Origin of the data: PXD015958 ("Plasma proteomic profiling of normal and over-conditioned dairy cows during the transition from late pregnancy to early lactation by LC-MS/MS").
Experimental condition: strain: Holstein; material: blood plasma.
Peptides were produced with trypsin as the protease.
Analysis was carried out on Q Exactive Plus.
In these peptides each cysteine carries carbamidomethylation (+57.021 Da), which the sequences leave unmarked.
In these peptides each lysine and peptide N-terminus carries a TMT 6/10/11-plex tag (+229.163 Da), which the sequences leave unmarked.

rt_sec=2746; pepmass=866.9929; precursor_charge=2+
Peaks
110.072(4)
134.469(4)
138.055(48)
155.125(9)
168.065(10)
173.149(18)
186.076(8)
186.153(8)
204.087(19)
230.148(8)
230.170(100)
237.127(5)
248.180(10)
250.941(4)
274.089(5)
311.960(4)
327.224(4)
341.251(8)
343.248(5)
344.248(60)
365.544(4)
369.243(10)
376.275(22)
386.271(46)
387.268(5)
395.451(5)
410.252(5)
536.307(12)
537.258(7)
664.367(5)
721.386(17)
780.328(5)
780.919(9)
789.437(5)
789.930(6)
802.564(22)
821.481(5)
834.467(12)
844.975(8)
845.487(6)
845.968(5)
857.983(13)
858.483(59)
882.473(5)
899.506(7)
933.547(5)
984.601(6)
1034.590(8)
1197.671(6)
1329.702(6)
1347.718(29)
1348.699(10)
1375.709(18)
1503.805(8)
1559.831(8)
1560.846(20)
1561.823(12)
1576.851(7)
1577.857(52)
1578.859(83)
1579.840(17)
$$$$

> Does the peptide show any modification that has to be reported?
No modification to report.

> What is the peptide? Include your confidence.
1) RPSETVIGQCK: very high, 99%

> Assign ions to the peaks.
cleaved tag (230.170); y1 (376.275); b1 (386.271); y2 (536.307); y3 (664.367); y4 (721.386); y5 (834.467); precursor-H2O++ (857.983); precursor-NH3++ (858.483); b6-NH3 (882.473); b6 (899.506); y6 (933.547); y7 (1034.590); b9 (1197.671); y10-H2O (1329.702); y10 (1347.718)

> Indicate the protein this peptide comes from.
Histidine-rich glycoprotein (BTHRG, Q9BGU1), residues 99 to 109; number of other genes with the same peptide: 1.

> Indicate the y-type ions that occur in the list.
y1, y2, y3, y4, y5, y6, y7 and y10.